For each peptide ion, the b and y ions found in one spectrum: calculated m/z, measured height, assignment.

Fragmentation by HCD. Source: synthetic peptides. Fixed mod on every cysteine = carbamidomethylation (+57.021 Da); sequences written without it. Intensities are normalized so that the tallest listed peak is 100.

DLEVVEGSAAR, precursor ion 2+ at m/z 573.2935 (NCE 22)
{175.119, 4} y1,{229.118, 47} b2,{246.156, 5} y2,{317.193, 6} y3,{345.182, 2} y7++,{358.161, 77} b3,{394.717, 2} y8++,{404.225, 9} y4,
{457.229, 66} b4,{459.238, 19} y9++,{461.247, 48} y5,{556.298, 32} b5,{590.289, 74} y6,{685.340, 12} b6,{689.358, 100} y7,{742.362, 3} b7,
{788.426, 46} y8,{917.469, 26} y9

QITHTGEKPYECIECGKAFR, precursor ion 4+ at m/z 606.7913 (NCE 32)
{175.119, 13} y1,{242.150, 15} b2,{261.163, 4} y4++,{289.674, 6} y5++,{322.187, 8} y2,{343.198, 5} b3,{369.689, 30} y6++,{393.224, 33} y3,
{428.879, 2} b11+++,{434.211, 9} y7++,{482.222, 2} b12+++,{490.753, 8} y8++,{510.567, 99} y12+++,{521.319, 6} y4,{553.266, 15} y13+++,{570.768, 29} y9++,
{578.341, 33} y5,{581.304, 4} b5,{615.287, 17} y15+++,{635.282, 35} b16+++,{635.289, 35} y10++,{638.326, 2} b6,{642.815, 3} b11++,{648.970, 36} y16+++,
{694.656, 27} y17+++,{716.821, 34} y11++,{722.830, 5} b12++,{728.338, 64} y18+++,{738.372, 38} y6,{765.347, 100} y12++,{766.033, 8} y19+++,{767.368, 10} b7,
{829.395, 5} y13++,{867.414, 28} y7,{895.463, 4} b8,{922.427, 9} y15++,{972.951, 14} y16++,{980.498, 7} y8,{1140.529, 6} y9,{1269.571, 4} y10

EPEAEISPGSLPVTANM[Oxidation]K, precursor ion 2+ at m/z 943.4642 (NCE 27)
{147.113, 1} y1,{227.103, 12} b2,{294.148, 3} y2,{408.191, 5} y3,{427.182, 35} b4,{479.228, 5} y4,{565.797, 5} y11++,{580.276, 13} y5,
{679.344, 2} y6,{756.341, 24} b7,{776.397, 33} y7,{889.481, 4} y8,{976.513, 2} y9,{1033.535, 4} y10,{1110.531, 3} b11,{1130.587, 100} y11

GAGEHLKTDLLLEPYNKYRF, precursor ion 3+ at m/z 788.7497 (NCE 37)
{129.066, 5} b2,{166.086, 7} y1,{186.087, 5} b3,{322.187, 6} y2,{445.730, 4} y6++,{452.189, 17} b5,{455.225, 14} b9++,{485.251, 10} y3,
{494.256, 19} y7++,{511.767, 18} b10++,{565.273, 25} b6,{568.309, 6} b11++,{613.346, 9} y4,{693.368, 9} b7,{727.389, 21} y5,{728.403, 7} y11++,
{794.416, 5} b8,{890.452, 21} y6,{909.442, 15} b9,{987.505, 100} y7,{1022.527, 16} b10,{1116.547, 22} y8,{1135.611, 9} b11,{1229.631, 17} y9,
{1248.695, 4} b12

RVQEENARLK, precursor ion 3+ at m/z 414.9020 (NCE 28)
{147.113, 50} y1,{256.177, 33} b2,{384.235, 55} b3,{416.298, 16} y3,{487.335, 32} y4,{492.254, 47} b8++,{513.278, 100} b4,{601.378, 80} y5,
{642.321, 34} b5,{730.421, 20} y6

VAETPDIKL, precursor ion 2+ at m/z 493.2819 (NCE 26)
{132.102, 8} y1,{171.113, 75} b2,{260.197, 24} y2,{293.184, 7} y5++,{300.155, 19} b3,{343.708, 2} y6++,{373.281, 22} y3,{401.203, 17} b4,
{408.229, 2} y7++,{488.308, 3} y4,{585.361, 56} y5,{613.283, 3} b6,{686.408, 41} y6,{726.367, 5} b7,{815.451, 100} y7,{886.488, 80} y8

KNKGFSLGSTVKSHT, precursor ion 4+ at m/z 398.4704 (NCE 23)
{120.066, 42} y1,{236.629, 11} y4++,{243.145, 5} b2,{257.124, 8} y2,{286.164, 10} y5++,{288.169, 9} b5++,{310.507, 5} y9+++,{331.685, 4} b6++,
{336.687, 5} y6++,{339.517, 5} y10+++,{344.156, 21} y3,{371.240, 3} b3,{380.203, 9} y7++,{388.227, 9} b7++,{388.540, 3} y11+++,{408.714, 80} y8++,
{416.737, 4} b8++,{428.262, 2} b4,{450.245, 7} y13+++,{460.253, 5} b9++,{465.256, 43} y9++,{472.251, 64} y4,{488.260, 100} y14+++,{491.272, 37} b14+++,
{508.772, 65} y10++,{510.777, 18} b10++,{560.311, 4} b11++,{571.320, 12} y5,{575.330, 5} b5,{582.306, 6} y11++,{610.817, 13} y12++,{672.367, 6} y6,
{816.421, 8} y8

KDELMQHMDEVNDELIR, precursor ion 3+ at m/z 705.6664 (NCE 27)
{175.119, 78} y1,{244.129, 16} b2,{288.203, 30} y2,{401.287, 16} y3,{441.711, 57} b7++,{507.231, 19} b8++,{530.330, 25} y4,{564.744, 64} b9++,
{629.266, 32} b10++,{645.357, 16} y5,{678.800, 27} b11++,{685.822, 41} y11++,{759.400, 70} y6,{858.468, 43} y7,{882.414, 18} b7,{936.435, 28} y15++,
{987.511, 33} y8,{993.948, 100} y16++,{1102.537, 46} y9,{1233.578, 24} y10